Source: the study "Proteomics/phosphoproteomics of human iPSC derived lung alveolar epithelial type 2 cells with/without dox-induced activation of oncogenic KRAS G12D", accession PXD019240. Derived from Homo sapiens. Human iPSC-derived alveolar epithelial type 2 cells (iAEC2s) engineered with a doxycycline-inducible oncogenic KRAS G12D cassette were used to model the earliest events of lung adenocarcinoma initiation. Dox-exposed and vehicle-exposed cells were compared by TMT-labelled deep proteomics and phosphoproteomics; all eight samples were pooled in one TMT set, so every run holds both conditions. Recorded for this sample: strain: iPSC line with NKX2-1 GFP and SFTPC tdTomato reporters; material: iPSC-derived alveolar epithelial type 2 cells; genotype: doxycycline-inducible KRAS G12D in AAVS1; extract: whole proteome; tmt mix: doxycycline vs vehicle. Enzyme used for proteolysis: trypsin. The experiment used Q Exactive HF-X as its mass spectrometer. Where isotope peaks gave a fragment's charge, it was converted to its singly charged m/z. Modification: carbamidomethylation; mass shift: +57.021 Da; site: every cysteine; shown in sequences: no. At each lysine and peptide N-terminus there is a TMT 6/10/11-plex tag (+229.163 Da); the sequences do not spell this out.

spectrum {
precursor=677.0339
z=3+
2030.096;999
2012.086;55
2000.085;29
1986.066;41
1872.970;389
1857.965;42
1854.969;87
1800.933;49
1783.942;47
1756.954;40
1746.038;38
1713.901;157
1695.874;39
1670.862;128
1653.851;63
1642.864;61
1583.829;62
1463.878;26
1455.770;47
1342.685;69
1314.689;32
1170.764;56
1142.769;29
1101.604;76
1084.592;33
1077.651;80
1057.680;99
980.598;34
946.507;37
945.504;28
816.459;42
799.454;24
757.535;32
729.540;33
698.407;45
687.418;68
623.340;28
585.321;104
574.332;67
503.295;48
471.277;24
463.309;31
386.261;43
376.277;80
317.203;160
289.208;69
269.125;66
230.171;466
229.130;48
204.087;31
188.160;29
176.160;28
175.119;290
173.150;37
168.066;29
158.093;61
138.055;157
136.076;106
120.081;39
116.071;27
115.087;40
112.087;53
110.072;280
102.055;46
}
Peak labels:
230.171	whole tag
175.119	y1
317.203	b1
1670.862	b14
585.321	b4
1854.969	b16
1101.604	y10
1342.685	b10
289.208	a1
687.418	y7
574.332	y6
269.125	internal-PGN
1583.829	b13
1642.864	a14
158.093	y1-NH3
112.087	immonium R-NH3
503.295	y5
229.130	y2-NH3
1455.770	b11
1783.942	b15
102.055	immonium E
698.407	b5
386.261	a2
816.459	y8
1695.874	y16-NH3
1084.592	b8
1314.689	a10
945.504	y9
799.454	b6
471.277	b3
Peptide: SPGNLTEREELAGSLAR [near certain]
Modified residues: only the fixed ones | Chemical formula: C82[13C]4H146N25[15N]O30 | Monoisotopic mass: 2028.0803 Da | Precursor mass error: -0.2 ppm | Bond coverage: 15 of 16 | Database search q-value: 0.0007 | Organism: Homo sapiens | Stretches of unproven order: P2-G3